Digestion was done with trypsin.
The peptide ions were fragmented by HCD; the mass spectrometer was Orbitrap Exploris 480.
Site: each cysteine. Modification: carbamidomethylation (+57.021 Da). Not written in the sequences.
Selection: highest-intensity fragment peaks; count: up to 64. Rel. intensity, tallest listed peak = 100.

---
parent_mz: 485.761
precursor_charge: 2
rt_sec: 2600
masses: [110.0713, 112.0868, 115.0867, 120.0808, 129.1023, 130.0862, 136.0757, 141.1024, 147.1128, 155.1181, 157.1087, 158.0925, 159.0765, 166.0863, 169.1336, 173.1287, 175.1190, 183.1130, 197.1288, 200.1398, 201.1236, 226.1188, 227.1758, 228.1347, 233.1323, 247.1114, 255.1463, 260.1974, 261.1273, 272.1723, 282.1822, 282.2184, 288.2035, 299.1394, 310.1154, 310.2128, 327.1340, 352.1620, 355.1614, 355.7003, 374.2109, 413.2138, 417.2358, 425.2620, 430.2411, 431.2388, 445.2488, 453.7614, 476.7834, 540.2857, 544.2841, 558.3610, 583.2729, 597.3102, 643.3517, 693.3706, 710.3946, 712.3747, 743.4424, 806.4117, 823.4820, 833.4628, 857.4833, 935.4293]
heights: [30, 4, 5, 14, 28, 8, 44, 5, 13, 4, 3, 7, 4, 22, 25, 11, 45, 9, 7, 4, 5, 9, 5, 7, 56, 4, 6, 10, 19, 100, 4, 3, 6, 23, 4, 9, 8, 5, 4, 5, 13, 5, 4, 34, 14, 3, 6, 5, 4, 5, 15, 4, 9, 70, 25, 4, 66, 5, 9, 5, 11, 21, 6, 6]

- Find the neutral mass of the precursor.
  M = (m/z − 1.00728) × 2 = 969.507 Da.

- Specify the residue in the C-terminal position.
  That is arginine (R).

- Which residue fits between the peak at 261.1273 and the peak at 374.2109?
  The match is leucine or isoleucine (L/I): gap 113.0836, residue mass 113.0841.

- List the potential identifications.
  - M(ox)LIGDHIR, probability 99%

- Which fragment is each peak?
    110.0713 imm H
  112.0868 imm R-NH3
  157.1087 y1-H2O
  158.0925 y1-NH3
  175.1190 y1
  197.1288 b2-CH4SO
  227.1758 internal-LI
  233.1323 a2
  261.1273 b2
  288.2035 y2
  310.1154 internal-GDH
  310.2128 b3-CH4SO
  355.7003 y6^2
  374.2109 b3
  425.2620 y3
  453.7614 parent-CH4SO^2
  540.2857 y4
  597.3102 y5
  693.3706 y6-NH3
  710.3946 y6
  823.4820 y7

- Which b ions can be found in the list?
  b2 and b3.

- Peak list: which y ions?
  y1, y2, y3, y4, y5, y6 and y7.

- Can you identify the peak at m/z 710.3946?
  m/z 710.3946 is y6: the last 6 residues (IGDHIR), charge 1+.